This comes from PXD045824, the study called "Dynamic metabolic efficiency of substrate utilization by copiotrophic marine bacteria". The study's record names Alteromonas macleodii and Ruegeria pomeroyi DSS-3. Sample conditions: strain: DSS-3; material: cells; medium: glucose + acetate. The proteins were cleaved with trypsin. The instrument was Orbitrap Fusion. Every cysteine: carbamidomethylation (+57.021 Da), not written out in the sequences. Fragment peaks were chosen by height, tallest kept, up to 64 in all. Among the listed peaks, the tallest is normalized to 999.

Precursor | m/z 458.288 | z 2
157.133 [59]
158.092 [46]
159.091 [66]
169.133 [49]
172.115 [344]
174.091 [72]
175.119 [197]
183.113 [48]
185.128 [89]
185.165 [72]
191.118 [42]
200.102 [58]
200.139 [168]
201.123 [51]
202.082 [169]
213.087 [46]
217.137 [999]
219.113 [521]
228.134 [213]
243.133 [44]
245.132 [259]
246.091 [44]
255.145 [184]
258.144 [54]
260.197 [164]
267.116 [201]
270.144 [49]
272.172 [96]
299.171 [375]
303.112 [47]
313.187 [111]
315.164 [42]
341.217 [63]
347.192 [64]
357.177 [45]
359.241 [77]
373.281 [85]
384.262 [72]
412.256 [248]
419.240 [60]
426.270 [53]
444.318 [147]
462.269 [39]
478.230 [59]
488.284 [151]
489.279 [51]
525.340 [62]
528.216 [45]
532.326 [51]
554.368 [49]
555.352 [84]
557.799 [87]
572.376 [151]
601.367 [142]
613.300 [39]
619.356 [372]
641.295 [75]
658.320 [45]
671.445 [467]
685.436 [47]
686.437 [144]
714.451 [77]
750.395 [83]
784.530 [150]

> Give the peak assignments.
- y2, 260.197
- y3, 373.281
- y4, 444.318
- y5, 572.376
- y6, 671.445
- y7, 784.530
- b2, 245.132
- y5-NH3, 555.352
- a2, 217.137
- int. VQA, 299.171
- int. QAI, 313.187
- int. LVQ, 341.217
- int. LVQA, 412.256
- int. QAIL, 426.270

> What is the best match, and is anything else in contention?
- MLVQAILK: 99%

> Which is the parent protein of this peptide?
CBS domain protein (SPO2201, Q5LRC8, Ruegeria pomeroyi), residues 1 to 8.

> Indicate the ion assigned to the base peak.
The signal at m/z 217.137 is annotated a2: the first 2 residues (ML), charge 1+, minus CO.